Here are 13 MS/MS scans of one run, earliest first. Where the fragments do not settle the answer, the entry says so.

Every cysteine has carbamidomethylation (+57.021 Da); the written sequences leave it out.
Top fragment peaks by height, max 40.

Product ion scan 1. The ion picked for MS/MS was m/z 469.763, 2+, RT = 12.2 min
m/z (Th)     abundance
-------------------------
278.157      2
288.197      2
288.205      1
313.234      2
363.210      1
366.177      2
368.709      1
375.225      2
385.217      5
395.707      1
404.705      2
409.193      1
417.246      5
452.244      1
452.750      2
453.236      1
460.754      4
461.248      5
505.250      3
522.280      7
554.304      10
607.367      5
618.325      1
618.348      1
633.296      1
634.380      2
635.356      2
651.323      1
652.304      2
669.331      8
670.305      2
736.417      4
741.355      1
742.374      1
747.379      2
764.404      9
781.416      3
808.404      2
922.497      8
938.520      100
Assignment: LRDHIER, firm, 99%
PTMs: none; Source protein: DEAD-box RNA helicase-like protein (CCNA_01546, A0A0H3C896); Protein's organism: Caulobacter vibrioides; Measured neutral mass: 937.511 Da; Order taken from the database: L1-R2
Annotation:
366.177 int DHI
385.217 b(3)
404.705 y(6)-17^2+
409.193 int RDH
417.246 y(3)
460.754 precursor-18^2+
461.248 precursor-17^2+
505.250 b(4)-17
522.280 b(4)
554.304 y(4)
607.367 a(5)
635.356 b(5)
651.323 y(5)-18
652.304 y(5)-17
669.331 y(5)
747.379 b(6)-17
764.404 b(6)
808.404 y(6)-17
938.520 precursor

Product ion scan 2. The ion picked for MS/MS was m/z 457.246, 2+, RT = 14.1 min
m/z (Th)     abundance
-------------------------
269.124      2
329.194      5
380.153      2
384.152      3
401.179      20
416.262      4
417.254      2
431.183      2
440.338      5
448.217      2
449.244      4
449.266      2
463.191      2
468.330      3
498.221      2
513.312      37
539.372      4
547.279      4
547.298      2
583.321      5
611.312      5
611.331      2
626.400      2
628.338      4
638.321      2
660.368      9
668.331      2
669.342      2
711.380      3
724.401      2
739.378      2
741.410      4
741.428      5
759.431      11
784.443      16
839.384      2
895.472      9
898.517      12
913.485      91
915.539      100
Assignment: ERDPIGAR, firm, 99%
PTMs: none; Source protein: MuttS related protein (CCNA_03855, A0A0H3CCN6); Protein's organism: Caulobacter vibrioides; Measured neutral mass: 912.477 Da; Order taken from the database: none
Annotation:
269.124 b(2)-17
384.152 b(3)-17
401.179 b(3)
416.262 y(4)
498.221 b(4)
513.312 y(5)
583.321 a(5)
611.312 b(5)
628.338 y(6)
668.331 b(6)
711.380 a(7)
739.378 b(7)
784.443 y(7)
913.485 precursor

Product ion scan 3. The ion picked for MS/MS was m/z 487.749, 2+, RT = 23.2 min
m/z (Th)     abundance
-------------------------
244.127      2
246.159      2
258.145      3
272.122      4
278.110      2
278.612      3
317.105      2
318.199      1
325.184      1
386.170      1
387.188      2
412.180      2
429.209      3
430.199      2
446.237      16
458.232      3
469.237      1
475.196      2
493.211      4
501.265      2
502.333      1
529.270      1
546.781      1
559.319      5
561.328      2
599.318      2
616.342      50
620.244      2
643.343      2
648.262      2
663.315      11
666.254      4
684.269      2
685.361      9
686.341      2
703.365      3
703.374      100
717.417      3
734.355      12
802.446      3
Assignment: DGVSGLEAAR, firm, 99%
PTMs: none; Source protein: Two-component response regulator protein (CCNA_01351, A0A0H3C6A7); Protein's organism: Caulobacter vibrioides; Measured neutral mass: 973.483 Da; Order taken from the database: D1-G2, E7-A8, A9-R10
Annotation:
244.127 a(3)
246.159 y(2)
258.145 int SGL
272.122 b(3)
387.188 int SGLE
429.209 y(4)-17
446.237 y(4)
501.265 a(6)
529.270 b(6)
559.319 y(5)
599.318 y(6)-17
616.342 y(6)
685.361 y(7)-18
686.341 y(7)-17
703.374 y(7)
802.446 y(8)

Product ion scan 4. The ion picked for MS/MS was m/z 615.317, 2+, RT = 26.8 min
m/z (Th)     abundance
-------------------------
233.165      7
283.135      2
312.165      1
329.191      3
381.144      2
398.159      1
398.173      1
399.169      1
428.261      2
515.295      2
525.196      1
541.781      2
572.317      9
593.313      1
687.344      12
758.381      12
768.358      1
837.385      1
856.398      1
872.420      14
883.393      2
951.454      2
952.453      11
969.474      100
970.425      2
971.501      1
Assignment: FIPNADGSVGPR, firm, 99%
PTMs: none; Source protein: 3-methylmercaptopropionyl-CoA dehydrogenase (CCNA_00078, A0A0H3C3Q3); Protein's organism: Caulobacter vibrioides; Measured neutral mass: 1228.619 Da; Order taken from the database: G10-R12
Annotation:
233.165 a(2)
312.165 y(3)-17
329.191 y(3)
428.261 y(4)
515.295 y(5)
541.781 y(11)^2+
572.317 y(6)
687.344 y(7)
758.381 y(8)
872.420 y(9)
951.454 y(10)-18
952.453 y(10)-17
969.474 y(10)

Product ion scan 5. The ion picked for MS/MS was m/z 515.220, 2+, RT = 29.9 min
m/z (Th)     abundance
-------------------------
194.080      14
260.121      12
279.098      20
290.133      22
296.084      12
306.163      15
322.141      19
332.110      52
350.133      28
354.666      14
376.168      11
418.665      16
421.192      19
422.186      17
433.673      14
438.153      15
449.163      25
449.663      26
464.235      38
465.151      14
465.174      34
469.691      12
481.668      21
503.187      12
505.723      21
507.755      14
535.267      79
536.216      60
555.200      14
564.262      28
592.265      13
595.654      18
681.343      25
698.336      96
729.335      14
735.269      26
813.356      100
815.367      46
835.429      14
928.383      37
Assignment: TDDYAWMK, firm, 99%
PTMs: none; Source protein: Protease II PtrB (ptrB, A0A0H3C724); Protein's organism: Caulobacter vibrioides; Measured neutral mass: 1028.425 Da; Order taken from the database: W6-K8
Annotation:
332.110 b(3)
350.133 int DYA
464.235 y(3)
535.267 y(4)
536.216 int DYAW
698.336 y(5)
813.356 y(6)
928.383 y(7)

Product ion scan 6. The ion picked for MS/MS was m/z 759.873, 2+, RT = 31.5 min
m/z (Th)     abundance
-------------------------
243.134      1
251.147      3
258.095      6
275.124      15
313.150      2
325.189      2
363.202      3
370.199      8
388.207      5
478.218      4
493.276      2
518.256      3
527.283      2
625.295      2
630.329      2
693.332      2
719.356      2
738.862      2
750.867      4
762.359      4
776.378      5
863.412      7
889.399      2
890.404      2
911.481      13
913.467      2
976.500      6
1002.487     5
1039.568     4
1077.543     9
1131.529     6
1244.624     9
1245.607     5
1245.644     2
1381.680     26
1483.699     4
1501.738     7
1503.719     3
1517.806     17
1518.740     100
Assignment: HHLELTYFDTSR, firm, 99%
PTMs: none; Source protein: OAR protein (CCNA_00974, A0A0H3C6X0); Protein's organism: Caulobacter vibrioides; Measured neutral mass: 1517.731 Da; Order taken from the database: T6-Y7, T10-R12
Annotation:
275.124 b(2)
363.202 y(3)
370.199 b(3)-18
388.207 b(3)
478.218 y(4)
493.276 int HLEL
625.295 y(5)
630.329 b(5)
750.867 precursor-18^2+
889.399 y(7)
1002.487 y(8)
1131.529 y(9)
1244.624 y(10)
1381.680 y(11)
1518.740 precursor

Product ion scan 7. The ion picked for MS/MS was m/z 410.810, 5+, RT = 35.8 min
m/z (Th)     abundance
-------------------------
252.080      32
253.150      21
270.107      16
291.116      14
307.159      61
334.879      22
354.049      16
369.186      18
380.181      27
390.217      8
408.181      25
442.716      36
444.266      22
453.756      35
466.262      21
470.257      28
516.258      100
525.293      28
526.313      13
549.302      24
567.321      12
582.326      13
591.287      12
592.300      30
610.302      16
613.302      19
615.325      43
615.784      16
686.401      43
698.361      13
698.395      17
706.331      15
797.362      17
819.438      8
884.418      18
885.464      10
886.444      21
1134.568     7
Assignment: AFRPDVVMHLAAESHVDR, tentative, 60%
Measured neutral mass: 2049.014 Da
Annotation:
307.159 y(5)^2+
442.716 y(8)^2+
613.302 y(5)
884.418 y(8)
1134.568 y(10)

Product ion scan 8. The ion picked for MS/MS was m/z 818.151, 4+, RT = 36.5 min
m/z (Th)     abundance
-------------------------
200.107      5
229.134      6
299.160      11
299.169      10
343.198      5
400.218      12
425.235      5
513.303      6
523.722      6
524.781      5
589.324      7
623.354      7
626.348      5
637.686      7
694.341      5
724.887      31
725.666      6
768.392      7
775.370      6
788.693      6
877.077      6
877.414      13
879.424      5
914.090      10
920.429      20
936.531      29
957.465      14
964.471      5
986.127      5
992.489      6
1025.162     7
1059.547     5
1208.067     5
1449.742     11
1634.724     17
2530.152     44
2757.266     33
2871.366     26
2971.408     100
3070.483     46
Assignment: AQVTIEVNGRPYMVGCEDGQEPHLTELAR, good, 85% or AQVTIQVNGRPYMVGCEDGQEPHLTELAR isolated at M+1, speculative, 5%
Another sequence also explains some of the peaks.
PTMs: only the fixed ones; Source protein: Cell division protein ZapA (B7Z12_07255, A0A258D9D8); Protein's organism: Caulobacter vibrioides; Measured neutral mass: 3268.575 Da; Order taken from the database: A1-Q2, E6-N8, G9-E21, P22-L24, T25-R29
Annotation, taking the likeliest candidate:
299.169 b(3)
343.198 y(6)-17^2+
400.218 b(4)
513.303 b(5)
524.781 y(9)-17^2+
589.324 y(5)
879.424 b(16)-18^2+
936.531 y(8)
957.465 y(25)^3+
1208.067 y(21)^2+
2757.266 y(24)
2971.408 y(26)
3070.483 y(27)

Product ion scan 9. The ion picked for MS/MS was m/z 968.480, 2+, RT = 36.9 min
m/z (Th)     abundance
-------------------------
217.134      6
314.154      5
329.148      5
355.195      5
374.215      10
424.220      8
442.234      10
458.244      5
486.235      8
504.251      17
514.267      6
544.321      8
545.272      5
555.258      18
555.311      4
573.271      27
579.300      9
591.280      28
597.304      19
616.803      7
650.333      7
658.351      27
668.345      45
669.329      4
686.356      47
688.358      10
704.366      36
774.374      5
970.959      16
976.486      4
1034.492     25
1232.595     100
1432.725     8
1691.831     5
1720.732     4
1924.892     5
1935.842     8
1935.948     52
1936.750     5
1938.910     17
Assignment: MISTASIPTPYDDAVQAR, good, 90%
PTMs: none; Source protein: Amylosucrase SucB (CCNA_01193, A0A0H3C6Q6); Protein's organism: Caulobacter vibrioides; Measured neutral mass: 1934.945 Da; Order taken from the database: M1-I2, S3-A5, P8-T9, P10-Y11, A14-V15, Q16-R18
Annotation:
217.134 a(2)
314.154 b(3)-18
374.215 y(3)
486.235 b(5)-18
504.251 b(5)
544.321 y(5)
573.271 b(6)-18
591.280 b(6)
616.803 y(11)^2+
686.356 b(7)-18
704.366 b(7)
774.374 y(7)
1034.492 y(9)
1232.595 y(11)
1432.725 y(13)
1691.831 y(16)
1935.948 precursor

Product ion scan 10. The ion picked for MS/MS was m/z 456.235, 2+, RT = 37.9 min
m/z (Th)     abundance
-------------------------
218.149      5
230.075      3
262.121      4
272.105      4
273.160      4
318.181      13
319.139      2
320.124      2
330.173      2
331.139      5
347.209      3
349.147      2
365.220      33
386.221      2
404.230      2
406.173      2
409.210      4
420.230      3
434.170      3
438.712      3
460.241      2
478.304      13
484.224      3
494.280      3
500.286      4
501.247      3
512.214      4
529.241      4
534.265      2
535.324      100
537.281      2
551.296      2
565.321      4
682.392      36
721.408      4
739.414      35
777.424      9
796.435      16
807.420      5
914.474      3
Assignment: DGGFGLFAK, firm, 99%
PTMs: none; Source protein: Aspartate--tRNA(Asp/Asn) ligase (aspS, Q9A734); Protein's organism: Caulobacter vibrioides; Measured neutral mass: 910.455 Da; Order taken from the database: A8-K9
Annotation:
218.149 y(2)
230.075 b(3)
262.121 int GGF
318.181 int FGL
319.139 int GGFG
347.209 y(3)-18
365.220 y(3)
406.173 a(5)
434.170 b(5)
478.304 y(4)
529.241 b(6)-18
535.324 y(5)
682.392 y(6)
739.414 y(7)
796.435 y(8)

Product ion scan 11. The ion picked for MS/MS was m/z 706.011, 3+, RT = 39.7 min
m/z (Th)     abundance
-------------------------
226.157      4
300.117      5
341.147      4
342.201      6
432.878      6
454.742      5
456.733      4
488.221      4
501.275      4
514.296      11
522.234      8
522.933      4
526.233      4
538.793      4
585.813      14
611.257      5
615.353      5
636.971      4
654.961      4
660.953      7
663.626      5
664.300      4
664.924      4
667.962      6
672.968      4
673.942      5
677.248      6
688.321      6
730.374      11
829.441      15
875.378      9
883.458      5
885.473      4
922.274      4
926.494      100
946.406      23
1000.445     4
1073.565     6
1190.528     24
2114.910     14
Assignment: KAMAGWDDAPFPVDTPELR, good, 90%
PTMs: none; Source protein: Lipopolysaccharide biosynthesis protein (CCNA_00667, A0A0H3C6B7); Protein's organism: Caulobacter vibrioides; Measured neutral mass: 2115.011 Da; Order taken from the database: K1-D8, P16-R19
Annotation:
454.742 y(8)-18^2+
514.296 y(4)
522.234 b(10)^2+
585.813 y(10)^2+
615.353 y(5)
730.374 y(6)
829.441 y(7)
875.378 b(8)
926.494 y(8)
946.406 b(9)
1073.565 y(9)
1190.528 b(11)

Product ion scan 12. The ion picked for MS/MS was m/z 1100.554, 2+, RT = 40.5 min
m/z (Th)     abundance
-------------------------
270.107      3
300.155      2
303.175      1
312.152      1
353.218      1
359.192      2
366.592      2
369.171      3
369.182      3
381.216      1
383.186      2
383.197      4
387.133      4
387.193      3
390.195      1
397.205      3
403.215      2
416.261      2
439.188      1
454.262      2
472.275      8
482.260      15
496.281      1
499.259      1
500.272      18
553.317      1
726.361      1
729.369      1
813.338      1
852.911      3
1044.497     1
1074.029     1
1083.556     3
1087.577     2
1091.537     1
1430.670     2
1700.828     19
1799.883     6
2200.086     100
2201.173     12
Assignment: IGETVPECLNSDLQVELAGR, good, 90%
PTMs: only the fixed ones; Source protein: Bacterioferritin (CCNA_03371, A0A0H3CC54); Protein's organism: Caulobacter vibrioides; Measured neutral mass: 2199.093 Da; Order taken from the database: I1-E3, P6-E7, C8-N10, S11-E16, A18-R20
Annotation:
300.155 b(3)
303.175 y(3)
383.197 b(4)-18
387.133 int PEC
416.261 y(4)
472.275 a(5)
482.260 b(5)-18
500.272 b(5)
726.361 b(7)
1087.577 y(10)
1091.537 precursor-18^2+
1700.828 y(15)
1799.883 y(16)
2200.086 precursor

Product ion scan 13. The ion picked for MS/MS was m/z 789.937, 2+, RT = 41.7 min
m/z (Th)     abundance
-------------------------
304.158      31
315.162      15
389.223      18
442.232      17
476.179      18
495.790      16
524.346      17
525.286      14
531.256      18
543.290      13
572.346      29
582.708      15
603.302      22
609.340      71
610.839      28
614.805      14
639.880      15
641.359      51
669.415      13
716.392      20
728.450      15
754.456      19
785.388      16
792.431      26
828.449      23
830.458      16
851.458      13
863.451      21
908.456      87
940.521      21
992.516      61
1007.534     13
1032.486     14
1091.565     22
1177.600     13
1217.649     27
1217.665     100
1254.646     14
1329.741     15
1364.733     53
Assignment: TLFPLVGAQGVSAYR, good, 90%
PTMs: none; Source protein: Transporter, drug/metabolite exporter family (CCNA_03581, A0A0H3CBY7); Protein's organism: Caulobacter vibrioides; Measured neutral mass: 1577.859 Da; Order taken from the database: T1-L2, P4-L5, G7-R15
Annotation:
572.346 b(5)
609.340 y(12)^2+
908.456 y(9)
1007.534 y(10)
1217.665 y(12)
1364.733 y(13)

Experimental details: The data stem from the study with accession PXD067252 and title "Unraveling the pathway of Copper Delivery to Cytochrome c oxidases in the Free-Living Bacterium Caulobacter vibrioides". Sample from Caulobacter vibrioides NA1000. Sample details: strain: NA1000; material: whole cells. Digestion of the proteins employed trypsin. Spectra were acquired on timsTOF Pro.